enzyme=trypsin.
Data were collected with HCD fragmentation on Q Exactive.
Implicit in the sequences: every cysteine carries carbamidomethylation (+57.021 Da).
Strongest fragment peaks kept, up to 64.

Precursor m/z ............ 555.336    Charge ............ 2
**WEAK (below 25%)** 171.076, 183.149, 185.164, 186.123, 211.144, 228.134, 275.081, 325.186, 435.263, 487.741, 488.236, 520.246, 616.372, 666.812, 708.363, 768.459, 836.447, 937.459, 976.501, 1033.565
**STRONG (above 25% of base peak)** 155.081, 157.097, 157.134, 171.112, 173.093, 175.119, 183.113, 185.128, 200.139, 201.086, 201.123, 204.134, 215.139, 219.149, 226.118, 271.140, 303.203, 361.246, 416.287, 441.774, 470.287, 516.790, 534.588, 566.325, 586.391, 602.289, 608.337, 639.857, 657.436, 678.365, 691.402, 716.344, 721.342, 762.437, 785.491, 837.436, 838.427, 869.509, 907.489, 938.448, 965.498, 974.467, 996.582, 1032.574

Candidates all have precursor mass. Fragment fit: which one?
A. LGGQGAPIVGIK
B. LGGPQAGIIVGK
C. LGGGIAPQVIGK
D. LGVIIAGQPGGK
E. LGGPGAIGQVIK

The answer is B. The counts of b and y ions that match are 6 for A, 12 for B, 8 for C, 4 for D and 9 for E.

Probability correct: 0.99
Assignments:
b2 171.112
y2-H2O 186.123
a3 200.139
y2 204.134
b3 228.134
y3 303.203
b4 325.186
y4 416.287
y9++ 441.774
y10++ 470.287
y6 586.391
y7 657.436
y8-NH3 768.459
y8 785.491
y11 996.582